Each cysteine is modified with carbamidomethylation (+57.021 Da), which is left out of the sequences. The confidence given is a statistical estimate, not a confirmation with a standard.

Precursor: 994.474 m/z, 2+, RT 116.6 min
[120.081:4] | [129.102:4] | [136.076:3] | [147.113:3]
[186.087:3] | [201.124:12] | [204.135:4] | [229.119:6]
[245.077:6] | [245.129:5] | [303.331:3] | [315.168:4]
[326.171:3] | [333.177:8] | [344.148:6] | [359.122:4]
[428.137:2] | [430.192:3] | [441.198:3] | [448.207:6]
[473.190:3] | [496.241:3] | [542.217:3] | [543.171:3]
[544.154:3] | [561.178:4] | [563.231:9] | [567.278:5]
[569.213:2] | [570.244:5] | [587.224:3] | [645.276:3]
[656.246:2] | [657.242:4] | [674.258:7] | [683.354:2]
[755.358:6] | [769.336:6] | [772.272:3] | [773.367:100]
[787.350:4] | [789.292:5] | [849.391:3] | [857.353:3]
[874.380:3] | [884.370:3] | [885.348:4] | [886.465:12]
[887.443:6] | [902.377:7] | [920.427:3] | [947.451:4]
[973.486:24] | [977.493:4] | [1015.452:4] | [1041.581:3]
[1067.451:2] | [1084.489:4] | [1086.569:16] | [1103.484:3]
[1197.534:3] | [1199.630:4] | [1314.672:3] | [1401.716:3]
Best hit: DIDENSDLLSIPIDDEGK
Assignment confidence: secure
Modifications: none
Formula: C83H134N20O36
Calculated mass: 1986.9270 Da
Share of listed intensity explained: 77%
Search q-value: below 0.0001
Precursor neutral mass: 1986.933 Da
Peak assignments: 129.102 -> y1-H2O, 147.113 -> y1, 201.124 -> a2, 204.135 -> y2, 229.119 -> b2, 245.077 -> int. DE, 315.168 -> y3-H2O, 326.171 -> int. PID, 333.177 -> y3, 344.148 -> b3, 359.122 -> int. DEN, 430.192 -> y4-H2O, 441.198 -> int. PIDD, 448.207 -> y4, 473.190 -> b4, 563.231 -> y5, 569.213 -> b5-H2O, 570.244 -> int. PIDDE, 587.224 -> b5, 656.246 -> b6-H2O, 657.242 -> b6-NH3, 674.258 -> b6, 755.358 -> y7-H2O, 772.272 -> b7-NH3, 773.367 -> y7, 789.292 -> b7, 874.380 -> a8, 884.370 -> b8-H2O, 885.348 -> b8-NH3, 886.465 -> y8, 902.377 -> b8, 973.486 -> y9, 1015.452 -> b9, 1084.489 -> b10-H2O, 1086.569 -> y10, 1314.672 -> y12, 1401.716 -> y13

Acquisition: Cleaved with trypsin. Fragmentation = HCD.